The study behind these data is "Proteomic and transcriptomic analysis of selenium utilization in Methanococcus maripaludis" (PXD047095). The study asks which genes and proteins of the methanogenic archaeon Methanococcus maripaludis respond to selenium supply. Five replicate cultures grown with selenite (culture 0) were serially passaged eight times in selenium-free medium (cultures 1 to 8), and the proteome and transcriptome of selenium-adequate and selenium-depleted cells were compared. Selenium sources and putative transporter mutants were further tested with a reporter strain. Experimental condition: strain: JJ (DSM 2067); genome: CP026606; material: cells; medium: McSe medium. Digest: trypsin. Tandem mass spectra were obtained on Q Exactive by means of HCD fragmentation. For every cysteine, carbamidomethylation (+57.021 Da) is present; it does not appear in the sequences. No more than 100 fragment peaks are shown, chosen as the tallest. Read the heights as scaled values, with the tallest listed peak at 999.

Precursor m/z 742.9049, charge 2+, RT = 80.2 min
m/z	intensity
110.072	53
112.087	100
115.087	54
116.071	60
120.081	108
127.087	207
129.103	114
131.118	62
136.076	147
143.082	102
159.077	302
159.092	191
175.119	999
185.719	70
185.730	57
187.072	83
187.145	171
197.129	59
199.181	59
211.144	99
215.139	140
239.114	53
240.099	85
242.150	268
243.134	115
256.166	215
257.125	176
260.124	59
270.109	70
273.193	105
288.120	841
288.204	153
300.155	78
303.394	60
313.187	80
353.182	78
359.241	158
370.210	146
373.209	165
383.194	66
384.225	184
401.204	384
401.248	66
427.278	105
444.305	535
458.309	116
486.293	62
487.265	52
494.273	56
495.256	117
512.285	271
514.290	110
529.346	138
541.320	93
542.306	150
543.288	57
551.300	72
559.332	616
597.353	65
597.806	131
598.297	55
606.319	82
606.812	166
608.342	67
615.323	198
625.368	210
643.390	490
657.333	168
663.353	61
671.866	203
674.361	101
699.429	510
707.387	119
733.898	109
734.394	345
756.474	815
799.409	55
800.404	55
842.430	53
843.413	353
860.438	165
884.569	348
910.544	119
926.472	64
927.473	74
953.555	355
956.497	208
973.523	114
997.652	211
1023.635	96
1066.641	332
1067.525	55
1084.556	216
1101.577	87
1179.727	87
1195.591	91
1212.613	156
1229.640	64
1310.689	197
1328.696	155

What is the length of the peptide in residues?
Residues: 12.

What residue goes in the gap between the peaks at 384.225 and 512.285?
The gap is 128.060, which matches glutamine (Q), residue mass 128.059.

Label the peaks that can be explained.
[(175.119, "y1"), (444.305, "y3"), (559.332, "y4"), (674.361, "y5"), (860.438, "y6"), (973.523, "y7"), (487.265, "y7²⁺"), (1101.577, "y8"), (551.300, "y8²⁺"), (1229.640, "y9"), (615.323, "y9²⁺"), (671.866, "y10²⁺"), (707.387, "y11²⁺"), (143.082, "b2"), (256.166, "b3"), (384.225, "b4"), (512.285, "b5"), (625.368, "b6"), (926.472, "b8"), (1310.689, "b11"), (427.278, "y3-NH3"), (541.320, "y4-H2O"), (542.306, "y4-NH3"), (657.333, "y5-NH3"), (842.430, "y6-H2O"), (843.413, "y6-NH3"), (956.497, "y7-NH3"), (1084.556, "y8-NH3"), (1212.613, "y9-NH3"), (606.319, "y9-H2O²⁺"), (606.812, "y9-NH3²⁺"), (663.353, "y10-NH3²⁺"), (494.273, "b5-H2O"), (495.256, "b5-NH3"), (608.342, "b6-NH3"), (115.087, "a2"), (733.898, "p-H2O²⁺"), (734.394, "p-NH3²⁺"), (242.150, "IQ internal"), (257.125, "QQ internal"), (313.187, "AIQ internal"), (370.210, "IQQ internal"), (112.087, "immonium R-NH3"), (159.092, "immonium W"), (927.473, "b8 isotope")]

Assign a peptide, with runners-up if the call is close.
AAIQQLWDDIRR (prob. 98%)

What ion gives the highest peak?
The peak at m/z 175.119 is the ion y1, which here means the last residue (R), charge 1+.